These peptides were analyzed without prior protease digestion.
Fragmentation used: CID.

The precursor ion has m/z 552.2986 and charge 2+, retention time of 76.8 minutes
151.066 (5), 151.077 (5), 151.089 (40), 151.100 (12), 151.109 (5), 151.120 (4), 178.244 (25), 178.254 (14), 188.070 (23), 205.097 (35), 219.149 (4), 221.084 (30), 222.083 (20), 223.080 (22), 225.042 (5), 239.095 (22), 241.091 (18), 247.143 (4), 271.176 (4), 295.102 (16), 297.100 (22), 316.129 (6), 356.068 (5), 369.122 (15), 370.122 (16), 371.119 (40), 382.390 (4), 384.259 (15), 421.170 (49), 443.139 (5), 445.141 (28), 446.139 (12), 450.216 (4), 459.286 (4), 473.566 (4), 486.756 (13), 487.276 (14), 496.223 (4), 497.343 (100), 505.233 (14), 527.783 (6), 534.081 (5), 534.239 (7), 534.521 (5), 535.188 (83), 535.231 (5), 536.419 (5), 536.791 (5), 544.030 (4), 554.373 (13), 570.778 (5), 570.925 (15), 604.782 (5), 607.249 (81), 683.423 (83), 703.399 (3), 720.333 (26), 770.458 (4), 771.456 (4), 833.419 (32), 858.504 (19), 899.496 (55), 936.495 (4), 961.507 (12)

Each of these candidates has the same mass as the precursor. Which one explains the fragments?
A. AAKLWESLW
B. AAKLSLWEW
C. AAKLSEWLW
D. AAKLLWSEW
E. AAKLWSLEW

AAKLLWSEW, choice D. Matched b and y ion counts: 7 for A, 8 for B, 7 for C, 12 for D and 8 for E.

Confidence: confident
Ions assigned: 497.343 (b5), 683.423 (b6), 607.249 (y4), 899.496 (b8), 421.170 (y3), 205.097 (y1), 833.419 (y6), 720.333 (y5), 384.259 (b4), 961.507 (y7), 316.129 (y2-H2O), 770.458 (b7), 271.176 (b3)